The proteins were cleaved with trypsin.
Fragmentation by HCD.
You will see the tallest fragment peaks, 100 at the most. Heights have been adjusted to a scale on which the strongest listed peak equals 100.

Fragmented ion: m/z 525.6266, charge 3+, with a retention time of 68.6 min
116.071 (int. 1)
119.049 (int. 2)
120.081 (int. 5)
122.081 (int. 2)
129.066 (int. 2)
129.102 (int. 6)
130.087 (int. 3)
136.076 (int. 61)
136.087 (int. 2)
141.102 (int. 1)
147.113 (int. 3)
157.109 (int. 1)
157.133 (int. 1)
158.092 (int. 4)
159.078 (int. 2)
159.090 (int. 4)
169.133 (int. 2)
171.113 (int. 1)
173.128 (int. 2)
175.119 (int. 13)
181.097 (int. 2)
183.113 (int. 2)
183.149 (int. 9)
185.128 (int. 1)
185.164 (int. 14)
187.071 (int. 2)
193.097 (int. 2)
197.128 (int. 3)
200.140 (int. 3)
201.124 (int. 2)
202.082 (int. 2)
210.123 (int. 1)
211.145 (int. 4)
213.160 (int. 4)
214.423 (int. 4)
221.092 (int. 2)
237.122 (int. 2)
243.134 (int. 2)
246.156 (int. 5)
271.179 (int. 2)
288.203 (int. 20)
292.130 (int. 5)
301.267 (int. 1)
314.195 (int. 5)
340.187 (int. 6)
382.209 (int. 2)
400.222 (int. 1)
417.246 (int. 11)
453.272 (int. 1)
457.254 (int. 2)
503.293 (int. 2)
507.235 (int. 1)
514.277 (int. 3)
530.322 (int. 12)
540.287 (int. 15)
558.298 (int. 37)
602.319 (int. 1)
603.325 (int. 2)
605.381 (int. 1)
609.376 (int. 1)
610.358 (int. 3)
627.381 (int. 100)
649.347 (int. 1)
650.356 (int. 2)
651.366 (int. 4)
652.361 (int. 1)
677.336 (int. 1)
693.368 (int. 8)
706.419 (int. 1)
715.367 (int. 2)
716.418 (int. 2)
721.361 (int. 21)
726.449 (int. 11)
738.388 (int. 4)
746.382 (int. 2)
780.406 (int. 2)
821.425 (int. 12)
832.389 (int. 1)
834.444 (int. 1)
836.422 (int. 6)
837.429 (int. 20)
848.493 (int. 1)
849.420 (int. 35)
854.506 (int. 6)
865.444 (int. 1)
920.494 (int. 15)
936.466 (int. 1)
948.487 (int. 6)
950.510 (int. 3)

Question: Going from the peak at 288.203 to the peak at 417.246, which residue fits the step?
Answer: Observed 129.043, residue mass 129.043, matched to glutamate (E).

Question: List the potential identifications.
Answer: {"RVGGSTYQVPIEIR": "99%"}

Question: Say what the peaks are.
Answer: 627.381 y5; 136.076 immonium Y; 558.298 b6; 849.420 b8; 721.361 b7; 288.203 y2; 540.287 b6-H2O; 920.494 a9; 175.119 y1; 821.425 a8; 726.449 y6; 417.246 y3; 183.149 internal PI-CO; 693.368 a7; 854.506 y7; 948.487 b9; 340.187 internal PIE; 292.130 internal YQ; 314.195 y5²⁺; 120.081 b2-NH3²⁺; 158.092 y1-NH3; 211.145 internal PI; 610.358 y5-NH3; 197.128 internal VP; 202.082 internal GGS; 169.133 internal VP-CO; 457.254 b5; 271.179 y2-NH3; 243.134 internal IE; 603.325 y10²⁺; 832.389 b8-NH3; 609.376 y5-H2O; 400.222 y3-NH3; 453.272 internal PIEI; 157.109 y1-H2O

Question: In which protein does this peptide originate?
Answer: Ribosomal protein S7 (rps7, G9FI85, Phaeocystis antarctica), residues 79 to 92; number of other genes with the same peptide: 1.

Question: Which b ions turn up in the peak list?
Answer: b5, b6, b7, b8 and b9.

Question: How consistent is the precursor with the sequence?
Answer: We calculate m/z 525.6265, so the error is +0.2 ppm.